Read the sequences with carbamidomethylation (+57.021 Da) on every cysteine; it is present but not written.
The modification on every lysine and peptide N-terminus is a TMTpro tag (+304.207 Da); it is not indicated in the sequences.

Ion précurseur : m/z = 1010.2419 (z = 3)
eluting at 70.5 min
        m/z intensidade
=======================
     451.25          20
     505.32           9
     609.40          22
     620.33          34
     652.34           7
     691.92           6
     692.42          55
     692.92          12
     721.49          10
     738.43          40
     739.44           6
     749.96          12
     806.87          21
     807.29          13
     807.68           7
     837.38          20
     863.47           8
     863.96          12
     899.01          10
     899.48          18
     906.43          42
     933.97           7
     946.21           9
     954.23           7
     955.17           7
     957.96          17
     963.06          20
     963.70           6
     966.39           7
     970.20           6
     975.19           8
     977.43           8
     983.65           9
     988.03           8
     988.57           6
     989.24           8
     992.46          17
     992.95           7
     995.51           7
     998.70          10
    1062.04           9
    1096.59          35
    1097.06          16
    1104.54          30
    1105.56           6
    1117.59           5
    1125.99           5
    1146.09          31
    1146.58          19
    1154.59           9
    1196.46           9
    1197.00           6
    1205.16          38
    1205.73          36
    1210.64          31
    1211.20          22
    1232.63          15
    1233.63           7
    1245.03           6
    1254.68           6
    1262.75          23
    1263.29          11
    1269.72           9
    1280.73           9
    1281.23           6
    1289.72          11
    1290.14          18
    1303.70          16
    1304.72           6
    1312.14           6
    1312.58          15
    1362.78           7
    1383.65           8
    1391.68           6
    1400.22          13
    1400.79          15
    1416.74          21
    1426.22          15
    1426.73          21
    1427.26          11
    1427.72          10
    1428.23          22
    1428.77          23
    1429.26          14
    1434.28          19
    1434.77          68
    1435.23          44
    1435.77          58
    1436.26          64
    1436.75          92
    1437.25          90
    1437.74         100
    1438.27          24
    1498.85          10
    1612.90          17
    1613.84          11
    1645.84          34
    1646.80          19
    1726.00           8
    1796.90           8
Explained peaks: y(1) 451.25 | b(2) 505.32 | y(3) 609.40 | b(3) 620.33 | b(10)++ 652.34 | y(7)++ 692.42 | y(4) 738.43 | y(4) iso1 739.44 | y(8)++ 749.96 | y(5) 837.38 | y(10)++ 863.96 | y(11)++ 899.48 | b(6) 906.43 | y(12)-H2O++ 954.23 | y(12)++ 963.06 | b(7)-NH3 988.57 | y(14)++ 1062.04 | b(15)++ 1096.59 | b(8) 1104.54 | b(8) iso1 1105.56 | y(15)++ 1125.99 | b(16)++ 1146.09 | y(16)++ 1154.59 | y(17)++ 1205.16 | b(17)++ 1210.64 | b(9) 1232.63 | b(9) iso1 1233.63 | y(18)++ 1262.75 | y(6) 1269.72 | b(19)-H2O++ 1280.73 | b(19)++ 1290.14 | b(10) 1303.70 | b(10) iso1 1304.72 | y(19)++ 1312.58 | b(11) 1416.74 | y(8) 1498.85 | y(9) 1612.90 | y(9) iso1 1613.84 | b(13) 1645.84 | b(13) iso1 1646.80 | y(10) 1726.00 | y(11) 1796.90
What it could be:
  TVDTGQVVQAINDNKVESAK	firm
Calculated mass: 3027.7022 Da
Matched intensity: 41%
Backbone bonds with an ion: 17 of 19
Protein match: ATP-dependent zinc metalloprotease FtsH (ftsH, A0A291QCN8)
Position in protein: 25-44
Observed mass: 3027.704 Da

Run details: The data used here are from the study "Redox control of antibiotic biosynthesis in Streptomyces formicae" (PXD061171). The biological source of the sample is Streptomyces formicae. Experimental condition: material: whole-cell biomass; medium: SFM agar; time: 5 days growth. Protease used: trypsin. These are CID spectra acquired on Orbitrap Eclipse. Fragments were measured at unit resolution, so match them within 0.5 m/z.